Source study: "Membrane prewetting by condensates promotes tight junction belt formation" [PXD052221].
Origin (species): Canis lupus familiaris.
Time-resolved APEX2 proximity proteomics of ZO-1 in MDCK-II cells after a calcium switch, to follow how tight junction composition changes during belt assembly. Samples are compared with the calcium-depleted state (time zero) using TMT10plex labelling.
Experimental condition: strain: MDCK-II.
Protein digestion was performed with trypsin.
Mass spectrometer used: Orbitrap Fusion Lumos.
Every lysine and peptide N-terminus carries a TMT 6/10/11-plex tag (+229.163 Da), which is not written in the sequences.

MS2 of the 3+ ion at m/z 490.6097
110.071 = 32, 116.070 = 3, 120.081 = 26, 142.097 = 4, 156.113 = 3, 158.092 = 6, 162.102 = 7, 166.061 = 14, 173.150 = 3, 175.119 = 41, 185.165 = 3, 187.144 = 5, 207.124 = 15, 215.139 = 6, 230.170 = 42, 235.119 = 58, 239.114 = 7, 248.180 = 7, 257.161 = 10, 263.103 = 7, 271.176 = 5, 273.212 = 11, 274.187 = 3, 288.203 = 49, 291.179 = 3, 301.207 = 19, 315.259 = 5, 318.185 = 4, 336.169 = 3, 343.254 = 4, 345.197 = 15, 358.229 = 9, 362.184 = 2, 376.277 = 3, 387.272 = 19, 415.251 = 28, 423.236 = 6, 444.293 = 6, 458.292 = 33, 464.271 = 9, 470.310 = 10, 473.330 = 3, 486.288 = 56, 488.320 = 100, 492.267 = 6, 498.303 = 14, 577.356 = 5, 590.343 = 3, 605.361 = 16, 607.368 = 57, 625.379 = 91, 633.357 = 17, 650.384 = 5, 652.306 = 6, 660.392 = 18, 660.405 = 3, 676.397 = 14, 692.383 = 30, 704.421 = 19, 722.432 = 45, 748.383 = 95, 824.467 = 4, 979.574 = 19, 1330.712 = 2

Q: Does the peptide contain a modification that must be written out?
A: No modifications to list.

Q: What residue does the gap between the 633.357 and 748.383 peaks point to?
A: Taking the difference yields 115.026, in agreement with aspartate (D), residue mass 115.027.

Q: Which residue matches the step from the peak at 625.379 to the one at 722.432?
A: Gap of 97.053 observed, consistent with residue mass 97.053 for proline (P).

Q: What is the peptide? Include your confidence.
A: AGGAFDPHTLVR
How sure: 90%
Could also be: none found

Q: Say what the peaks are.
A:
175.12,y1
274.19,y2
387.27,y3
488.32,y4
625.38,y5
722.43,y6
301.21,b1
358.23,b2
415.25,b3
486.29,b4
633.36,b5
748.38,b6
158.09,y1-17
257.16,y2-17
470.31,y4-18
607.37,y5-18
704.42,y6-18
273.21,a1
458.29,a4
605.36,a5
187.14,internal TL-28
207.12,internal PH-28
215.14,internal TL
235.12,internal PH
239.11,internal HT
263.10,internal FD
336.17,internal PHT
110.07,Imm-H
120.08,Imm-F
230.17,tag ion

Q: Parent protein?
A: Synaptogyrin 1 (SYNGR1, A0A8I3P8X9), residues 11 to 22.

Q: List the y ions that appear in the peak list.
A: y1, y2, y3, y4, y5 and y6.

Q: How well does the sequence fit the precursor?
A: By calculation the m/z is 490.6069, which means an error of +5.7 ppm.